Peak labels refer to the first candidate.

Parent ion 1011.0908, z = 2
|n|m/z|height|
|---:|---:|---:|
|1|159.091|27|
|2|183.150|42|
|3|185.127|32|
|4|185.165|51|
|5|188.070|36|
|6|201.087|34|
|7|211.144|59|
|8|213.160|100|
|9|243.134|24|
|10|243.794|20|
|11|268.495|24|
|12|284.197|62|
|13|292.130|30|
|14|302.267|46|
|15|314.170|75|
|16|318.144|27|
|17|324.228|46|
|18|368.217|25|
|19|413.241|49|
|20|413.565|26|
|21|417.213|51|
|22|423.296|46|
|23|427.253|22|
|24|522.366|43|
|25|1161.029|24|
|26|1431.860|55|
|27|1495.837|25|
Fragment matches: 1495.837 y12+, 213.160 b2+, 284.197 b3+, 413.241 b4+, 1431.860 y12-CH4SO+, 185.165 a2+, 314.170 LAE internal, 324.228 LPI internal, 423.296 PIIV internal, 427.253 LAEL internal, 522.366 PIIVV internal
Potential peptides: {"VLAELPIIVVLM(ox)YQLYK": 0.90}
PTMs: oxidation on M12; Precursor mass error: -0.6 ppm; Bond coverage: 4 of 16; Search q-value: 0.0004; Protein: Transformation/transcription domain-associated protein (TRRAP, Q9Y4A5); Location: 224-240; Taxon: Homo sapiens; Neutral mass: 2020.167 Da

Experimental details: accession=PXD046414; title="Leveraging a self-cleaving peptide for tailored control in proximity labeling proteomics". The analysed material came from Homo sapiens. The sample: material: cells; extract: streptavidin pull-down of biotinylated proteins. The sample was digested using trypsin. Instrument used: Q Exactive HF. Fragment peaks have been charge-reduced to 1+ wherever their charge could be determined.